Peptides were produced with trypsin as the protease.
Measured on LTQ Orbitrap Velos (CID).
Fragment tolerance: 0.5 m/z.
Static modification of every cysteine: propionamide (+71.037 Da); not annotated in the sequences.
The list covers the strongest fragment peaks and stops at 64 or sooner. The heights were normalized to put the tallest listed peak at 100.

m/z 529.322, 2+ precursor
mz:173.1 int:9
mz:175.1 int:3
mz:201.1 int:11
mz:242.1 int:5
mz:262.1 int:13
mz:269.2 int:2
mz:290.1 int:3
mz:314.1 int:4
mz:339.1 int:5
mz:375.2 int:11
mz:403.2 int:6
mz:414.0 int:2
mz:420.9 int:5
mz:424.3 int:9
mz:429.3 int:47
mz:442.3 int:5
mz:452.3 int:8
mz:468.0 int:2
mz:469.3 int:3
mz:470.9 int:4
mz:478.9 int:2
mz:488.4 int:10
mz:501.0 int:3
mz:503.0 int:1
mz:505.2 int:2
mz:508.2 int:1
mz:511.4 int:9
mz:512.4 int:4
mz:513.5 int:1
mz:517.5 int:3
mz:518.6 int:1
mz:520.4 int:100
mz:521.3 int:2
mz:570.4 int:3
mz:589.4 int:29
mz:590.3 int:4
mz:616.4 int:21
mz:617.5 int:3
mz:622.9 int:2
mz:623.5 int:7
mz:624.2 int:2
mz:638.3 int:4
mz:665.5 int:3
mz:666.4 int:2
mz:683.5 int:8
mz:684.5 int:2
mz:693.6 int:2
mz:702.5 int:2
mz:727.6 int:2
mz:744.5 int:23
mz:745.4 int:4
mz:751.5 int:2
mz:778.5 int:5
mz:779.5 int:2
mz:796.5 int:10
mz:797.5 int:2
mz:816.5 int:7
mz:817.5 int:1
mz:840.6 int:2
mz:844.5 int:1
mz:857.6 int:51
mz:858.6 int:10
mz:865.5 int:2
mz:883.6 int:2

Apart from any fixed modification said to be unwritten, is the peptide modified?
No, none to report.

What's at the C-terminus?
It is arginine (R).

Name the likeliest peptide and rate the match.
TVLQQLISR
Confidence: 99%

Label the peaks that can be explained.
a(2)+ = 173.1; y(1)+ = 175.1; b(2)+ = 201.1; y(2)+ = 262.1; b(3)+ = 314.1; y(3)+ = 375.2; b(4)-H2O+ = 424.3; y(7)++ = 429.3; b(4)+ = 442.3; y(4)+ = 488.4; p-H2O++ = 520.4; b(5)+ = 570.4; y(5)+ = 616.4; y(5)+ isotope = 617.5; b(6)-H2O+ = 665.5; b(6)+ = 683.5; b(6)+ isotope = 684.5; y(6)+ = 744.5; y(6)+ isotope = 745.4; b(7)-H2O+ = 778.5; b(7)+ = 796.5; b(7)+ isotope = 797.5; y(7)-NH3+ = 840.6; y(7)+ = 857.6; y(7)+ isotope = 858.6; b(8)+ = 883.6

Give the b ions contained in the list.
b2, b3, b4, b5, b6, b7 and b8.

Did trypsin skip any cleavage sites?
Missed sites: 0.